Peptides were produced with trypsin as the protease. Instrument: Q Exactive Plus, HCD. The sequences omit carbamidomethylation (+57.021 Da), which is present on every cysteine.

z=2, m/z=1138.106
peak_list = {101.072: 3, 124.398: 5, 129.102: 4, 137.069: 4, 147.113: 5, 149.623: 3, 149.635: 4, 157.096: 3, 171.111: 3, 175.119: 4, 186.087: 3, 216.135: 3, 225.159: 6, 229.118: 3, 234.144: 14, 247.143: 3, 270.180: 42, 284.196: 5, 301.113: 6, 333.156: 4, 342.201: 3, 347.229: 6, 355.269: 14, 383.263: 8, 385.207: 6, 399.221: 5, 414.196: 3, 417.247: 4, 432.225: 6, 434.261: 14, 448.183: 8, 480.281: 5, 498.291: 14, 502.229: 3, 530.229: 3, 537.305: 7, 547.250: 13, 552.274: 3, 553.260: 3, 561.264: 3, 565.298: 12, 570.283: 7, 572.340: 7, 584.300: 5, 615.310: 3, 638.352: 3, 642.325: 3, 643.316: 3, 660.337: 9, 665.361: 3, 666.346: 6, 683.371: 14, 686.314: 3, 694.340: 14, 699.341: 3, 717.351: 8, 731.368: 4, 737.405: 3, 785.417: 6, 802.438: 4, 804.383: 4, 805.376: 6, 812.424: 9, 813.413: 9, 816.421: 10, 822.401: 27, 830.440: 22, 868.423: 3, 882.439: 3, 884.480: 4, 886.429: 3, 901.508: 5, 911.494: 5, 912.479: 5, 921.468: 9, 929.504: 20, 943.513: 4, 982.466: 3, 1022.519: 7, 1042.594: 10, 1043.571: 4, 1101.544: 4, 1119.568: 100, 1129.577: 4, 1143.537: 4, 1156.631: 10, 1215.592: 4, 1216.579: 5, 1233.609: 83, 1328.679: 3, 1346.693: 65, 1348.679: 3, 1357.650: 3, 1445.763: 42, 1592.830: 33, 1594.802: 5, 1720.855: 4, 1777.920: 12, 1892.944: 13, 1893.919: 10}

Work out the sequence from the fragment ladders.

Precursor neutral mass is 2274.197 Da (m/z 1138.106, charge state 2+).

y ladder from the C-terminus, baseline water + proton = 19.018:
y1 147.113: +128.095 = K
y2 234.144: +87.031 = S
y3 347.229: +113.085 = L/I
y4 434.261: +87.032 = S
y5 565.298: +131.037 = M
y6 694.340: +129.042 = E
y7 822.401: +128.061 = Q
y8 921.468: +99.067 = V
y9 1022.519: +101.051 = T
y10 1119.568: +97.049 = P
y11 1233.609: +114.041 = N
y12 1346.693: +113.084 = L/I
y13 1445.763: +99.070 = V
y14 1592.830: +147.067 = F
y16 1777.920: +185.090 = a gap that may be A + N, or G + Q (this step gives no order)
y17 1892.944: +115.024 = D
MH+ minus the last y ion: 382.26 = residues left unassigned

b ions read from the N-terminal end; the starting point is a proton (1.007):
b ion 157.096: +156.089 = a gap that may be R, or G + V (this step gives no order)
b ion 270.180: +113.084 = L/I
b ion 383.263: +113.083 = L/I
b ion 498.291: +115.028 = D
b ion 683.371: +185.080 = a gap that may be A + N, or G + Q (this step gives no order)
b ion 830.440: +147.069 = F
b ion 929.504: +99.064 = V
b ion 1042.594: +113.090 = L/I
b ion 1156.631: +114.037 = N

Reading, N- to C-terminus: [156.089 Da]LLD[185.080 Da]FVLNPTVQEMSLSK (unresolved stretches are given as masses). L = Leu or Ile.

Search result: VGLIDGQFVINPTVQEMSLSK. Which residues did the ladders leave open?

156.089 = VG (calculated 156.090)
185.080 = GQ (calculated 185.080)
Peptide mass: 2274.193 Da (calculated).

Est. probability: 99%
Matched peaks:
m/z 147.113: y1
m/z 234.144: y2
m/z 347.229: y3
m/z 434.261: y4
m/z 565.298: y5
m/z 694.340: y6
m/z 822.401: y7
m/z 921.468: y8
m/z 1022.519: y9
m/z 1119.568: y10
m/z 1233.609: y11
m/z 1346.693: y12
m/z 1445.763: y13
m/z 1592.830: y14
m/z 1777.920: y16
m/z 1892.944: y17
m/z 157.096: b2
m/z 270.180: b3
m/z 383.263: b4
m/z 498.291: b5
m/z 683.371: b7
m/z 830.440: b8
m/z 929.504: b9
m/z 1042.594: b10
m/z 1156.631: b11
m/z 216.135: y2-H2O
m/z 804.383: y7-H2O
m/z 805.376: y7-NH3
m/z 1101.544: y10-H2O
m/z 1215.592: y11-H2O
m/z 1216.579: y11-NH3
m/z 1328.679: y12-H2O
m/z 480.281: b5-H2O
m/z 537.305: b6-H2O
m/z 665.361: b7-H2O
m/z 666.346: b7-NH3
m/z 812.424: b8-H2O
m/z 813.413: b8-NH3
m/z 911.494: b9-H2O
m/z 912.479: b9-NH3
m/z 129.102: a2
m/z 355.269: a4
m/z 802.438: a8
m/z 901.508: a9
m/z 1129.577: prec-NH3^2+
m/z 171.111: internal-GL
m/z 186.087: internal-GQ
m/z 229.118: internal-ID
m/z 247.143: internal-FV
m/z 284.196: internal-GLI
m/z 301.113: internal-DGQ
m/z 333.156: internal-GQF
m/z 342.201: internal-LID
m/z 399.221: internal-GLID
m/z 414.196: internal-IDGQ
m/z 432.225: internal-GQFV
m/z 448.183: internal-DGQF
m/z 686.314: internal-PTVQEM
m/z 101.072: imm(Q)